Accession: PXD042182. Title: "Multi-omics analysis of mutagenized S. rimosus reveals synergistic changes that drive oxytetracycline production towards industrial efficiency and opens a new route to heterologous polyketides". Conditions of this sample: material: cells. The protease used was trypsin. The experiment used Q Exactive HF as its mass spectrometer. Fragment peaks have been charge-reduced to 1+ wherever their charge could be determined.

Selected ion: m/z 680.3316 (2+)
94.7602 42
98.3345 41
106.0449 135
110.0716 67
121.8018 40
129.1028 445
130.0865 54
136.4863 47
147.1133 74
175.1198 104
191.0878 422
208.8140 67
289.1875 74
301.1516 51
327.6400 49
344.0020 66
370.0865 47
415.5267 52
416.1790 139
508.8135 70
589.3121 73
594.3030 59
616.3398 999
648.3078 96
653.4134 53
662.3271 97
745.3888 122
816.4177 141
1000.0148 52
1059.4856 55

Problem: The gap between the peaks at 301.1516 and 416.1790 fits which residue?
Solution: Delta = 115.0274; match: aspartate (D) (residue mass 115.0269).

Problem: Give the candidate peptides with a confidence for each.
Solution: DGKDQAAGADAAAAK, probability 0.99

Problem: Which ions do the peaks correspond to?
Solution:
- 129.1028: y1-H2O+
- 816.4177: y10+
- 416.1790: b4+
- 745.3888: y9+
- 289.1875: y3+
- 147.1133: y1+
- 594.3030: y13++
- 130.0865: y1-NH3+
- 301.1516: b3+

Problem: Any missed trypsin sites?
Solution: Missed cleavage count: 1; located after K3.